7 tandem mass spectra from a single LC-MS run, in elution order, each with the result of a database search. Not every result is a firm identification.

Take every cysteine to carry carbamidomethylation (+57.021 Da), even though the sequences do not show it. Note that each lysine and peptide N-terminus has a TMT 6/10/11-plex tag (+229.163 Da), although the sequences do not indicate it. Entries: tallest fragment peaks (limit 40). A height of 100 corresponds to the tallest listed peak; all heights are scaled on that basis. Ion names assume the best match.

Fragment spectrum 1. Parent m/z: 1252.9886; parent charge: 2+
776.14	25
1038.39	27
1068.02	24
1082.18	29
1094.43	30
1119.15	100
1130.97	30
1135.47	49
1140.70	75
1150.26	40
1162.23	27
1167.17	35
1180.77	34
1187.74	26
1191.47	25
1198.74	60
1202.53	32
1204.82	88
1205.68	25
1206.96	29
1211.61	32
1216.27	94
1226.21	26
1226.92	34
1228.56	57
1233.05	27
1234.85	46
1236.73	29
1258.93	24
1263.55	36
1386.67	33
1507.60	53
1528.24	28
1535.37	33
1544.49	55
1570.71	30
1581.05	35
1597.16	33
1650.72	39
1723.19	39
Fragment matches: no assignments
Peptide candidates: not identified

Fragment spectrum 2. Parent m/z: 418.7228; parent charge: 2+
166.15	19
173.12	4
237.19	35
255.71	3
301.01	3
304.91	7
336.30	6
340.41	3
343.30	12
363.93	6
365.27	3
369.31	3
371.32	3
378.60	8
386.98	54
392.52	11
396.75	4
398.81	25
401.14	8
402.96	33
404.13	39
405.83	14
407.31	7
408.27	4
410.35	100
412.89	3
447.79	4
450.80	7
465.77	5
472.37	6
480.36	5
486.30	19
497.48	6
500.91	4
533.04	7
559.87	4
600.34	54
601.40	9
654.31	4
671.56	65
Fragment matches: no assignments
Peptide candidates: unidentified

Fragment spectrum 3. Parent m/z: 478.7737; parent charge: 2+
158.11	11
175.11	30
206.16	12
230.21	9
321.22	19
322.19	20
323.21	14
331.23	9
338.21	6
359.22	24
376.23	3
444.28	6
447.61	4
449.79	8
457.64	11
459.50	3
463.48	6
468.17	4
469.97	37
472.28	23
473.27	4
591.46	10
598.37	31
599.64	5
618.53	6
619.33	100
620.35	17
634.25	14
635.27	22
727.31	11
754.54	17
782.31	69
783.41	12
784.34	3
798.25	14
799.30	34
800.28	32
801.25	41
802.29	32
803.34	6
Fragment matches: no assignments
Peptide candidates: unassigned

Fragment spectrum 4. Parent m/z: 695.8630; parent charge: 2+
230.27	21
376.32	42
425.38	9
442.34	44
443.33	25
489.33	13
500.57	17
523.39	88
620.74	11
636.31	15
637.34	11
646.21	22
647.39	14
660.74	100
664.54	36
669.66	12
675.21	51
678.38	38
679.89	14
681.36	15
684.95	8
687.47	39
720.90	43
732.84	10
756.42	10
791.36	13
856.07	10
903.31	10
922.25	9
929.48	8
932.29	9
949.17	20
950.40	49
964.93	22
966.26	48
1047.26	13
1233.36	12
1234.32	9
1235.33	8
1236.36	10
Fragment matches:
- 442.34: y4
- 489.33: b3 +DGS
- 636.31: b4 +F
- 425.38: y4-NH3
Peptide candidates:
  DGSFPSEPGLR | 35%

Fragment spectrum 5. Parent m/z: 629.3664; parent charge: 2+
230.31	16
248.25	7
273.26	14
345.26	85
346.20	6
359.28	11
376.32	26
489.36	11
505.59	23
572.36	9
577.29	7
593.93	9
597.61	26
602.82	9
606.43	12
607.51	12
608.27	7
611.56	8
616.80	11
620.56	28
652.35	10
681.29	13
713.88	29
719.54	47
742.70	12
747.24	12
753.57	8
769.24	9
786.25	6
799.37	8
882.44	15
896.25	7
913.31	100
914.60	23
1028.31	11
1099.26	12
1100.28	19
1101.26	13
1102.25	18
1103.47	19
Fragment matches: no assignments
Peptide candidates: unassigned

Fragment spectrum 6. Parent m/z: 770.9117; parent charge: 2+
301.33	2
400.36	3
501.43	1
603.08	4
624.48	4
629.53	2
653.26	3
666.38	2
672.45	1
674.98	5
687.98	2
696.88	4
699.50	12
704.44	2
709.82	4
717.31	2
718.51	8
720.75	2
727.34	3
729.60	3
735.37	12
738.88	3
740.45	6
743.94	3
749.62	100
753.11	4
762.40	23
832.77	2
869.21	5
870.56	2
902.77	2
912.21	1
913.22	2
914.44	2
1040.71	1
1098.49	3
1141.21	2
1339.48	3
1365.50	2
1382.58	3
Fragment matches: no assignments
Peptide candidates: none found

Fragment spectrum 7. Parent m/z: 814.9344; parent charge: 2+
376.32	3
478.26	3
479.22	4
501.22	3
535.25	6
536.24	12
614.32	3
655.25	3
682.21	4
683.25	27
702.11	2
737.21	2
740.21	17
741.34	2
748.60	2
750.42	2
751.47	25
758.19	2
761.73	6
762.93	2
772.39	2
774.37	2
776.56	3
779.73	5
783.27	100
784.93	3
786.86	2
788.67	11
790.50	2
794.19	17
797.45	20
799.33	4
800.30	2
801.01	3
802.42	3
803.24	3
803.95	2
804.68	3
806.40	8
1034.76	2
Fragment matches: no assignments
Peptide candidates: unidentified

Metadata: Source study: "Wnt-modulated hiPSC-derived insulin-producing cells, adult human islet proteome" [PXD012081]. Sample species: Homo sapiens. Cells and islets lysed, FASP digestion, TMT 11-plex labelling, offline basic pH reversed-phase fractionation into 12 fractions; nanoLC (Accucore C18, 2.5 h gradient) on Orbitrap Fusion with multi-notch SPS-MS3 quantification. Conditions of this sample: run type: fraction series; material: hiPSC-derived pancreatic endocrine cells and adult pancreatic islets (mixed in TMT pool); extract: basic pH reversed-phase peptide fraction. Peptides were generated by digestion with trypsin. Instrument: Orbitrap Fusion; fragmentation: CID. The fragment scans are low resolution (about ±0.5 m/z).